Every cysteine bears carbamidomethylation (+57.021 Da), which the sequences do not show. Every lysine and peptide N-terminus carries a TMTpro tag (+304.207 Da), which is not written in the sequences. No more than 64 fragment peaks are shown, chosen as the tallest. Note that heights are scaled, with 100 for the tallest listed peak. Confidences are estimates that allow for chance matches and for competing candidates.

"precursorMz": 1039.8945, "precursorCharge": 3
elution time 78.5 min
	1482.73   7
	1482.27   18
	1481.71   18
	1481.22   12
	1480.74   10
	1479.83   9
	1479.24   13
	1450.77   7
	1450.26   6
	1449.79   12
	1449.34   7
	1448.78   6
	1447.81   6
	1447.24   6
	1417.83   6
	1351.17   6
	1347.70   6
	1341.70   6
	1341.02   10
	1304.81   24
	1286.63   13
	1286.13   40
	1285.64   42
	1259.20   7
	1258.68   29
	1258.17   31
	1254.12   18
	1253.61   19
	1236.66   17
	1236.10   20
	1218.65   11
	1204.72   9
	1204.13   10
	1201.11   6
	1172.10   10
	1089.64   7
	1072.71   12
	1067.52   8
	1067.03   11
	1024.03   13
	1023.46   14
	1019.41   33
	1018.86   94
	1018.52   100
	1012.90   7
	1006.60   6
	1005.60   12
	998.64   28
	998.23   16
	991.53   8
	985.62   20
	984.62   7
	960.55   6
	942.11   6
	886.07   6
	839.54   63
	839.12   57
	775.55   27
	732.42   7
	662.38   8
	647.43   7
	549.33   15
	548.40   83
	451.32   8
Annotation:
y1 451.32
y2 548.40
y2 13C 549.33
y3 647.43
b4 732.42
y5 775.55
y21^3+ 839.54
y15^2+ 886.07
b6 960.55
y7 985.62
b16^2+ 1023.46
b17^2+ 1067.03
y8 1072.71
b7 1089.64
b19^2+ 1172.10
b8 1218.65
b21^2+ 1236.10
y21^2+ 1258.17
b22^2+ 1285.64
y23-H2O^2+ 1341.70
b9 1347.70
Likeliest peptide: LGQEEVEEERGPAM(ox)AVSPLGAVPK (99%)
Molecular formula: C123[13C]14H227N31[15N]4O44S; Calculated mass: 3116.6673 Da; Mass error: -1.8 ppm; Backbone bonds with an ion: 12 of 23; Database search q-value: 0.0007; From protein: Peroxisomal leader peptide-processing protease (TYSND1, Q2T9J0); Organism: Homo sapiens; Order taken from the database: L1-Q3, E5-V6, R10-V16, P18-L19, G20-A21

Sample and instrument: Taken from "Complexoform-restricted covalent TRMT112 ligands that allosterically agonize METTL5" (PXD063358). Species sampled: Homo sapiens. Conditions of this sample: strain: Ramos; material: cells; extract: streptavidin enrichment of probe-labelled proteins (protein-directed ABPP); method: TMT multiplex, MS3, Orbitrap; multiplexed conditions: DMSO or competitors FWG-1A, FWG-1B, FWG-2A, FWG-2B (50 µM, 3 h) followed by alkyne probes FWG-3A, FWG-3B, FWG-4A, FWG-4B (10 µM, 1 h); fraction: 06. The sample was digested using trypsin. The fragments were produced by CID. Fragment m/z values are accurate only to about 0.5.